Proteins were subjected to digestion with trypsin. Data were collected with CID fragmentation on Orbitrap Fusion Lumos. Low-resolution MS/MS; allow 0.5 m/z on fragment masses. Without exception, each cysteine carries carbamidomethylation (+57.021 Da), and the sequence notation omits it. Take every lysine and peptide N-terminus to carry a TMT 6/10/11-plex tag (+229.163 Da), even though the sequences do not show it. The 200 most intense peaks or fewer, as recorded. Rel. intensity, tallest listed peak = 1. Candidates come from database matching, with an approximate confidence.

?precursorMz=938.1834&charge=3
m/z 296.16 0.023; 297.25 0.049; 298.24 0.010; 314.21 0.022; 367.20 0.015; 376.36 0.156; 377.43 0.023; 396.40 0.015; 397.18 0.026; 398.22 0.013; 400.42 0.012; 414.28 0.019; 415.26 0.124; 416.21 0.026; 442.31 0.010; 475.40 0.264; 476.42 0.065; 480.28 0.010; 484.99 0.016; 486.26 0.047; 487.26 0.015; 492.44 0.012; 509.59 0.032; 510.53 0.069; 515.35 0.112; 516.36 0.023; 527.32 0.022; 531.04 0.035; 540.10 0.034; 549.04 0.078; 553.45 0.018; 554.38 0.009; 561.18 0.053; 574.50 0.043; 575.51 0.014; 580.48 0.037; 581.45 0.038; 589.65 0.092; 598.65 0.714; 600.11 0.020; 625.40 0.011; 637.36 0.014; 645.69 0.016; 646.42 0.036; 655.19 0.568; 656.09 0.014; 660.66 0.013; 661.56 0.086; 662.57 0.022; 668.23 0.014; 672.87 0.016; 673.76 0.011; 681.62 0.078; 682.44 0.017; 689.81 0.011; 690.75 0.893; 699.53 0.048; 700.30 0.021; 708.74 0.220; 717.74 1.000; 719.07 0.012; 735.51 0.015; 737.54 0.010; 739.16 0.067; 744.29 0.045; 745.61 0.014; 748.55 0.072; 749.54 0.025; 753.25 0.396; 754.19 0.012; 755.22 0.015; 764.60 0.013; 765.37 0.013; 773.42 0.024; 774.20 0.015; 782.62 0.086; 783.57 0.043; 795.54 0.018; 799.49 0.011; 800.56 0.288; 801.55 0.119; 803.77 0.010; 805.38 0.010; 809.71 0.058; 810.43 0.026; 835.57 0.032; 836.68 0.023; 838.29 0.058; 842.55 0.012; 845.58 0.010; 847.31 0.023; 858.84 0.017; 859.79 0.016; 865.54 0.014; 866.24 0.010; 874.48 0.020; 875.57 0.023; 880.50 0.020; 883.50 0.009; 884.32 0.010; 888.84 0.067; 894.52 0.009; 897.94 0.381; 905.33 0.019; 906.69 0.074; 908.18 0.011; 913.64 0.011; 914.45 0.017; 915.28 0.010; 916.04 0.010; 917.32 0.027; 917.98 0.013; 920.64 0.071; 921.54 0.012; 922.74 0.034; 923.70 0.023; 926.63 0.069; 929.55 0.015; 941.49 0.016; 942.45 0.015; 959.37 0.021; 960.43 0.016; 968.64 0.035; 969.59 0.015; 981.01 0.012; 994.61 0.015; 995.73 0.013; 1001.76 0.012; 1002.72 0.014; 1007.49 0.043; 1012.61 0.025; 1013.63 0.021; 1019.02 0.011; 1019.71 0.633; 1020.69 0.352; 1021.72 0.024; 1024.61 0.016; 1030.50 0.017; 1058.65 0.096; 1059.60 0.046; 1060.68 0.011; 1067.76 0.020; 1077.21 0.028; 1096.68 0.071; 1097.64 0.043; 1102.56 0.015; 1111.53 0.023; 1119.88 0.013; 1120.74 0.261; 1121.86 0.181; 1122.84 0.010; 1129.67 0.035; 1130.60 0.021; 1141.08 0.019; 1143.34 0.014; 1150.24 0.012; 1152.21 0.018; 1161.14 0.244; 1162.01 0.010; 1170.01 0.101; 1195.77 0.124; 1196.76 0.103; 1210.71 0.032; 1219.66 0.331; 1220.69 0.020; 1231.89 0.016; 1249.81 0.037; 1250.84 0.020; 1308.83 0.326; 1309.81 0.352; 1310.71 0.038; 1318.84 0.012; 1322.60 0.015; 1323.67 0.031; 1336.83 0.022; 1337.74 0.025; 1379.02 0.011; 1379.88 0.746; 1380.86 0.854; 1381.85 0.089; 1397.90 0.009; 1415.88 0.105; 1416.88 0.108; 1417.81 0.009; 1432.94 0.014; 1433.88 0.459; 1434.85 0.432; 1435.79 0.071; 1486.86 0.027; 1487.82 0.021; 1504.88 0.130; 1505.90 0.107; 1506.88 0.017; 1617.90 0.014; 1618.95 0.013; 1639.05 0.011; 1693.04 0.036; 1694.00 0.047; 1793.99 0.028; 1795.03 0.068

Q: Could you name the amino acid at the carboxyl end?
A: Lysine, K.

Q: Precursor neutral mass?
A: It is 2811.528 Da, since (m/z − 1.00728) × 3 gives that value.

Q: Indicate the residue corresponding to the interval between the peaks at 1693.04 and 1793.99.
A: Delta = 100.95; match: threonine (T) (residue mass 101.05).

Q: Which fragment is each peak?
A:
717.74  y12++
690.75  b12++
1379.88  b12
598.65  b10++
1019.71  y8
655.19  b11++
1433.88  y12
1434.85  y12 M+1
753.25  y13++
897.94  b16++
1020.69  y8 M+1
1308.83  b11
800.56  b6
475.40  y2
1120.74  y9
708.74  y12-H2O++
1121.86  y9 M+1
376.36  y1
1504.88  y13
1195.77  b10
801.55  b6 M+1
515.35  b3
1416.88  y12-NH3
1505.90  y13 M+1
1415.88  y12-H2O
1196.76  b10 M+1
1170.01  b22++
782.62  b14++
661.56  y4
748.55  y5
1096.68  b9
739.16  b13++
476.42  y2 M+1
809.71  y14++
699.53  b5
1097.64  b9 M+1
574.50  y3
1249.81  y10
1693.04  b15
968.64  b8
922.74  y7
835.57  y6
1793.99  b16
1486.86  y13-H2O
749.54  y5 M+1
377.43  y1 M+1
516.36  b3 M+1
923.70  y7 M+1
662.57  y4 M+1
1336.83  y11
1487.82  y13-H2O M+1
1250.84  y10 M+1
969.59  b8 M+1
575.51  y3 M+1
1417.81  y12-NH3 M+1

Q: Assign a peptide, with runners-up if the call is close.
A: GLDPSTPAQVIAPSETPSSSSVVK - 0.99

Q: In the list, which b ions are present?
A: b3, b5, b6, b8, b9, b10, b11, b12, b13, b14, b15, b16 and b22.

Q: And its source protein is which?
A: Phosphatidate phosphatase LPIN1 (LPIN1, Q14693), residues 130 to 153.

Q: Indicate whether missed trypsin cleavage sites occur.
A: None.